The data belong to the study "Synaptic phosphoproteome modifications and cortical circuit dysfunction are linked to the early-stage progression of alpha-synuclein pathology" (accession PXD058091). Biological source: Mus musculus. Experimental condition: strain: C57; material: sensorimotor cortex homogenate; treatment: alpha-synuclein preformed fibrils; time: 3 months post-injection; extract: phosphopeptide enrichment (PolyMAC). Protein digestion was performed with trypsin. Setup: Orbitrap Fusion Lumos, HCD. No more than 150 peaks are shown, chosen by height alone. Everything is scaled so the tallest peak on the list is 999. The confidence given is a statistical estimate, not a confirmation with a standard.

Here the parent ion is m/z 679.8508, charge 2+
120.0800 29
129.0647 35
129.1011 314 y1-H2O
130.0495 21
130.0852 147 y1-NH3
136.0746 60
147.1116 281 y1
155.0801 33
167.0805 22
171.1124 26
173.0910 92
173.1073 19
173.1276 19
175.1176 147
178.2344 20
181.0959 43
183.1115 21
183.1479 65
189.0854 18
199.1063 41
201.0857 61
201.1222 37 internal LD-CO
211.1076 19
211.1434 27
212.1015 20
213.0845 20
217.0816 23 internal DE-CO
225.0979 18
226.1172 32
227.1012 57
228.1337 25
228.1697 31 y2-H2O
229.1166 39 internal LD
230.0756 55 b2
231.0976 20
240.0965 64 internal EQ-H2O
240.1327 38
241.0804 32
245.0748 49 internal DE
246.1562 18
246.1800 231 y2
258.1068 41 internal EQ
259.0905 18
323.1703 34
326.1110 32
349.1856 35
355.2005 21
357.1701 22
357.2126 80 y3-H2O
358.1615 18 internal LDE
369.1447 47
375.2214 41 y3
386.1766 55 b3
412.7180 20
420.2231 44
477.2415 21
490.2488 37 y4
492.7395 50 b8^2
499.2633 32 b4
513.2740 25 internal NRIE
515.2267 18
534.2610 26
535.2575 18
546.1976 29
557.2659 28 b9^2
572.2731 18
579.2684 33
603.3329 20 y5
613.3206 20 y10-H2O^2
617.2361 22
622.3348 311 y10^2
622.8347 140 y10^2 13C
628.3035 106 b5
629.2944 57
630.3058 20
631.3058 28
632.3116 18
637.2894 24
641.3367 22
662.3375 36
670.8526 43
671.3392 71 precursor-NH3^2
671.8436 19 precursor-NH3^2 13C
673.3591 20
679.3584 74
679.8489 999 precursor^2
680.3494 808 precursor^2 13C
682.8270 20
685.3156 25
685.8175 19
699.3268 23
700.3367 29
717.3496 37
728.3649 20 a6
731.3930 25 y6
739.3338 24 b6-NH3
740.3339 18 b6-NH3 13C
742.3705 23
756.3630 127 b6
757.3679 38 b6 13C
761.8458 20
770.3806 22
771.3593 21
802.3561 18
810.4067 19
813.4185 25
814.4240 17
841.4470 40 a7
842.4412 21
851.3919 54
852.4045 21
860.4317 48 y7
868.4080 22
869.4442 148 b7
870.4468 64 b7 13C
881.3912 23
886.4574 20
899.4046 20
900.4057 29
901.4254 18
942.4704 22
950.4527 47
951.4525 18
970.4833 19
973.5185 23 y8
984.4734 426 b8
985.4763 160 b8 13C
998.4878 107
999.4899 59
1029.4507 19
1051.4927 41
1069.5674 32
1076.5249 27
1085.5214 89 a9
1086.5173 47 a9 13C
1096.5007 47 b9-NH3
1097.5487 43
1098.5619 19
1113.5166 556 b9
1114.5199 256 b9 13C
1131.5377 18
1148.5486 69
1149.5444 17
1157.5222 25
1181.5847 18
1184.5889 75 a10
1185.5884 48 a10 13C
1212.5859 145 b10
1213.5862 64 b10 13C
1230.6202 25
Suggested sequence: DNRIEQLDEVK
Probability correct: 99%
Not ruled out: none
Modified residues: none; Backbone bonds with an ion: 10 of 10; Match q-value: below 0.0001; Protein match: Nischarin (Nisch, Q80TM9); Protein positions: 388-398; Observed mass: 1357.687 Da; Order not shown by the fragments: none